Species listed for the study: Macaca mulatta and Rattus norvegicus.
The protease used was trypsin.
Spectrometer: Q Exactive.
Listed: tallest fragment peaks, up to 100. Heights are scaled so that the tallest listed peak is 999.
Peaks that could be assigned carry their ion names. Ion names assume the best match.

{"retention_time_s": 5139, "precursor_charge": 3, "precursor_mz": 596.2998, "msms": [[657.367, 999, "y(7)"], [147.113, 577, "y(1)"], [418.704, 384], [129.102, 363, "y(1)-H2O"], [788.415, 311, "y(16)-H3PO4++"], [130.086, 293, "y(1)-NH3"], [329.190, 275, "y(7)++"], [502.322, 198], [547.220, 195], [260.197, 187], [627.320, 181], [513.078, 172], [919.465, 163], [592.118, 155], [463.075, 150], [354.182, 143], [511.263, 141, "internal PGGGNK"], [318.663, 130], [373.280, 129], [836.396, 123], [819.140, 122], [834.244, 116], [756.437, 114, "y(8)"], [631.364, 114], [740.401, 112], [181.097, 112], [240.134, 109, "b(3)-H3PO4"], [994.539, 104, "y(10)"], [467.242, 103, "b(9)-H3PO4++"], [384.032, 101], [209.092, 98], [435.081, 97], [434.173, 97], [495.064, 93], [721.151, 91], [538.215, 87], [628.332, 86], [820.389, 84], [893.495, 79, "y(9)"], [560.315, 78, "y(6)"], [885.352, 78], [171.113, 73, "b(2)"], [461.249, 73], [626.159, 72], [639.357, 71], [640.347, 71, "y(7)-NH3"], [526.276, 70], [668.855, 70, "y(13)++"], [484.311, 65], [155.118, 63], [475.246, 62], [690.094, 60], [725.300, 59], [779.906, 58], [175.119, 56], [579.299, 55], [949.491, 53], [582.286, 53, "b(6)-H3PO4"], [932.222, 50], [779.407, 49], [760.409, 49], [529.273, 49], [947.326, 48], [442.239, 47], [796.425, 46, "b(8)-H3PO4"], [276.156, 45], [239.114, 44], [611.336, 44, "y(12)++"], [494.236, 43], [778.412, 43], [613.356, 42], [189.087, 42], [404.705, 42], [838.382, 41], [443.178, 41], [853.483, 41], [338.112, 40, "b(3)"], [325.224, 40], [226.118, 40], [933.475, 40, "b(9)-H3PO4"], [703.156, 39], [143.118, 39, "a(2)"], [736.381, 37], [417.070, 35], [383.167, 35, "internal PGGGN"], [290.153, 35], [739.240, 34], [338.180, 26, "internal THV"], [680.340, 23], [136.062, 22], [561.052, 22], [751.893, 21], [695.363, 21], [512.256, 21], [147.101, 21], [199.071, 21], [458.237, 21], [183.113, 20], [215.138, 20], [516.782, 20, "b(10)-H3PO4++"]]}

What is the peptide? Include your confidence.
IGS[Phospho]LDNITHVPGGGNKK
Assignment confidence: 0.99